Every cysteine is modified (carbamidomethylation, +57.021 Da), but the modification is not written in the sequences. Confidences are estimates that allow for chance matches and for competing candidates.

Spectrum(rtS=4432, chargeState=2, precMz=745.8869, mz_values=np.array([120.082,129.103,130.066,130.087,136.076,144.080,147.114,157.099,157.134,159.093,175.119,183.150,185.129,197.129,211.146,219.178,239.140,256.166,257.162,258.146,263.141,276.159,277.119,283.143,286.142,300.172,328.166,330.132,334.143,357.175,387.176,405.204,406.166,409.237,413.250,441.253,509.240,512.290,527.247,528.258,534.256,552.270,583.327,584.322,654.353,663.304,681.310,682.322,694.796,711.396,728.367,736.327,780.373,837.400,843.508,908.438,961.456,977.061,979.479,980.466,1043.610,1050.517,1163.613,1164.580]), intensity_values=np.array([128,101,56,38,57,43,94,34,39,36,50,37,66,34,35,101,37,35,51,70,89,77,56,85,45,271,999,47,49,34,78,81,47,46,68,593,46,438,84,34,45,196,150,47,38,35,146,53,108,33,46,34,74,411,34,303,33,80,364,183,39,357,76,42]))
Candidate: [Formyl]-WLLAAAGVEFEEK
Reliability: 90%
Competing matches: none
Precursor mass error: +9.4 ppm; Matched intensity: 76%; Order taken from the database: W1-L2
Peak identities: 328.166: b2; 441.253: b3; 512.290: b4; 837.400: y7; 979.479: y9; 1050.517: y10; 908.438: y8; 300.172: a2; 552.270: y4; 583.327: b5; 681.310: y5; 120.082: imm. F; 129.103: y1-H2O; 147.114: y1; 405.204: y3; 276.159: y2; 1163.613: y11; 780.373: y6; 258.146: y2-H2O; 413.250: a3; 185.129: internal LA; 277.119: internal EF; 406.166: internal EFE; 534.256: y4-H2O; 286.142: internal GVE; 157.134: internal LA-CO; 654.353: b6; 130.087: y1-NH3; 159.093: imm. W; 256.166: internal LAA; 663.304: y5-H2O; 157.099: internal GV; 711.396: b7; 961.456: y9-H2O

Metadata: The origin of the sample is Homo sapiens. Experimental condition: material: kidney biopsy, formalin-fixed paraffin-embedded; clinical group: focal segmental glomerulosclerosis (children). enzyme=trypsin. These are HCD spectra acquired on Q Exactive HF.